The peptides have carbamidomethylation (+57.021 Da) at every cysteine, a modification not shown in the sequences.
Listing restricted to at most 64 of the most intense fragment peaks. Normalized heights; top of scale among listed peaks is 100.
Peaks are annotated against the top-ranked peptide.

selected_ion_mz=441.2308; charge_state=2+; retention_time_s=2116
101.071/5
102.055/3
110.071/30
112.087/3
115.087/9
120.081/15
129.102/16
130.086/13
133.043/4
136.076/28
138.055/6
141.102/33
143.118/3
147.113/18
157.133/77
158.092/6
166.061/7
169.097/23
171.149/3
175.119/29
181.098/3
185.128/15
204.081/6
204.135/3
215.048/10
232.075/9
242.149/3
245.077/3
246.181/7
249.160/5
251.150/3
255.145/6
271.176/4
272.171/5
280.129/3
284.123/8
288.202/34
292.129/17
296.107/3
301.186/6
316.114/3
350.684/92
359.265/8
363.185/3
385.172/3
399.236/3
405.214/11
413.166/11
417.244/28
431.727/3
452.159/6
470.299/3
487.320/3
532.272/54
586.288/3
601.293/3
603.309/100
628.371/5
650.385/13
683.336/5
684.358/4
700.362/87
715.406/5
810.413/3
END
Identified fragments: 101.071 = Imm-Q; 129.102 = y1-H2O; 130.086 = y1-NH3; 133.043 = Imm-C(cam); 136.076 = Imm-Y; 147.113 = y1; 204.081 = a2; 232.075 = b2; 246.181 = y2; 359.265 = y3; 470.299 = y4-NH3; 487.320 = y4; 650.385 = y5; 810.413 = y6
Rank 1: ACYQLVK
Conf.: 90%
Mods: only the fixed ones
Calculated monoisotopic mass: 880.4477 Da
Share of listed intensity explained: 15%
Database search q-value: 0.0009
Stretches of unproven order: none

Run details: Digestion of the proteins employed trypsin. Spectra were acquired by HCD fragmentation; the instrument was Q Exactive HF.